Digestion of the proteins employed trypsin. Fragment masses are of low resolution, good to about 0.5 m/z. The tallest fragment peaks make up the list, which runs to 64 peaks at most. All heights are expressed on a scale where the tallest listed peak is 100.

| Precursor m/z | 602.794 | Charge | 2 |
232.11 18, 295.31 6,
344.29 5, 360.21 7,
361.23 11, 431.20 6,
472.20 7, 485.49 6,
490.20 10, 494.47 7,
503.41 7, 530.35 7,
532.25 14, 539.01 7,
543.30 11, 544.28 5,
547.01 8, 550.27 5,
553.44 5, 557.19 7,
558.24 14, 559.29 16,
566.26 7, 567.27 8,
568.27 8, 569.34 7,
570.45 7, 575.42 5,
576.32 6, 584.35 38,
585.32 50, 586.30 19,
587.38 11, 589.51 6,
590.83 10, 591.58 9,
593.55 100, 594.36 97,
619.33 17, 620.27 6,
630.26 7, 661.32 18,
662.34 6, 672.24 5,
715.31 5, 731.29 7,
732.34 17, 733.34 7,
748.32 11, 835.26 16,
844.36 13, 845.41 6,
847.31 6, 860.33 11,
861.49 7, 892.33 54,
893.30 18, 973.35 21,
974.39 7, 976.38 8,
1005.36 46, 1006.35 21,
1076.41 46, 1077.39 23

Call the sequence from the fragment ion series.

Since the precursor at m/z 602.794 has charge 2+, its neutral mass is 1203.573 Da.

y series read C-terminus first; origin at water plus a proton (19.018):
y2 232.11: +213.09 = a gap (could be G + R, or N + V, in either order)
y3 361.23: +129.12 = E
y4 490.20: +128.97 = E
y5 619.33: +129.13 = E
y6 748.32: +128.99 = E
y7 835.26: +86.94 = S
y8 892.33: +57.07 = G
y9 1005.36: +113.03 = L/I
y10 1076.41: +71.05 = A
From the last y ion up to MH+: 128.17 = K/Q

With a proton (1.007) as the starting point, the b ladder from the N-terminus reads:
b(n) 586.30: +585.29 = a gap that this step does not resolve
b(n) 715.31: +129.01 = E
b(n) 844.36: +129.05 = E
b(n) 973.35: +128.99 = E
End of the b ladder to MH+ - H2O: 213.22 = a gap (could be G + R, or N + V, in either order)

Combined: (K/Q)ALGSEEEE[213.09 Da]. These steps give only the mass of each gap. Each L may be isoleucine.

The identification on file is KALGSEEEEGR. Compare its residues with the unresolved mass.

Gap 213.09 -> GR (213.123)
Total: 1203.573 Da calculated, 1203.573 Da from the precursor.

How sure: 99%
Assignments: 232.11 [y2] | 361.23 [y3] | 490.20 [y4] | 619.33 [y5] | 748.32 [y6] | 835.26 [y7] | 892.33 [y8] | 1005.36 [y9] | 1076.41 [y10] | 586.30 [b6] | 715.31 [b7] | 844.36 [b8] | 973.35 [b9] | 472.20 [y4-H2O] | 731.29 [y6-NH3] | 295.31 [b3-H2O] | 593.55 [prec-H2O^2] | 620.27 [y5 M+1] | 845.41 [b8 M+1] | 893.30 [y8 M+1] | 974.39 [b9 M+1] | 1006.35 [y9 M+1] | 1077.39 [y10 M+1]